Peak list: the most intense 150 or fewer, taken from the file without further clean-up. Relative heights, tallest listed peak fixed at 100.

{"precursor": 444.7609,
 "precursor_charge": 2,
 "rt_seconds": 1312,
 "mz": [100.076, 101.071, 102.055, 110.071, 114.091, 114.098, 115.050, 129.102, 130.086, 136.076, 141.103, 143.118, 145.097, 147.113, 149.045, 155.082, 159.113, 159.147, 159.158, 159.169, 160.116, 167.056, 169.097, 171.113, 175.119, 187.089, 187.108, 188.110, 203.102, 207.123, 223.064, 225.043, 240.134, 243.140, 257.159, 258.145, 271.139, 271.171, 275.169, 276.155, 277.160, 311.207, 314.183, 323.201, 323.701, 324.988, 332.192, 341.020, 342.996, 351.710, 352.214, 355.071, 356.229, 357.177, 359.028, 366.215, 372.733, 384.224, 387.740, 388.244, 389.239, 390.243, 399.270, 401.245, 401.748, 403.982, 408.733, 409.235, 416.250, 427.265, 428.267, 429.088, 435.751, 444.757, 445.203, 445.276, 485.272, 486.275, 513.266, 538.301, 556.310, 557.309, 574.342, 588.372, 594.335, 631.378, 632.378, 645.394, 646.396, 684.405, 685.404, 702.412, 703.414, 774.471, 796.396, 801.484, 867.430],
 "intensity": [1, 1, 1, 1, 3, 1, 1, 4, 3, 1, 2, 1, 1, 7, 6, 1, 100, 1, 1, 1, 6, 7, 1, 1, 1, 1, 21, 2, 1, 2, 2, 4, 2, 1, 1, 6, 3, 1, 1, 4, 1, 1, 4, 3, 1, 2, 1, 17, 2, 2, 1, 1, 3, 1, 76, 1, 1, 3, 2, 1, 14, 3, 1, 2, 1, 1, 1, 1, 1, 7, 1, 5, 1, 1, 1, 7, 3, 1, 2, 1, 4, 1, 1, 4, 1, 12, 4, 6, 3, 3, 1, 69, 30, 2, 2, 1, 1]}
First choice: SVAK[+114.0429]LEK
ID confidence: 99%
Modified residues: a diglycine remnant of ubiquitin on K4 | Monoisotopic mass: 887.5076 Da | Precursor mass error: -0.4 ppm | Share of listed intensity explained: 61% | Bond coverage: 6 of 6 | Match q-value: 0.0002
Marked peaks: a2 = 159.11; y5 = 702.41; y5 M+1 = 703.41; b2 = 187.11; y3 = 389.24; y4 = 631.38; y1 = 147.11; internal-AK[+114.0429]L = 427.27; b3 = 258.15; y2 = 276.16; internal-AK[+114.0429]LE = 556.31; y1-H2O = 129.10; internal-AK[+114.0429] = 314.18; y4 M+1 = 632.38; y1-NH3 = 130.09; y3 M+1 = 390.24; y5-H2O = 684.41; internal-K[+114.0429]L = 356.23; internal-K[+114.0429]LE = 485.27; y5++ = 351.71; y6++ = 401.25; b2 M+1 = 188.11; b3-H2O = 240.13; y6 = 801.48; internal-AK[+114.0429]L M+1 = 428.27; internal-AK[+114.0429]LE M+1 = 557.31; y5-H2O M+1 = 685.40; internal-VA-CO = 143.12; y6++ M+1 = 401.75; y5++ M+1 = 352.21; internal-K[+114.0429]LE M+1 = 486.28; internal-VA = 171.11; b2-H2O = 169.10; y2 M+1 = 277.16; imm. E = 102.06

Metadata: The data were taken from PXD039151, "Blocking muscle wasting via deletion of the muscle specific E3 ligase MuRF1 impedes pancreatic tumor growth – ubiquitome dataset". Sample organism: Mus musculus. The digesting enzyme was trypsin. Acquired on Orbitrap Fusion Lumos with HCD.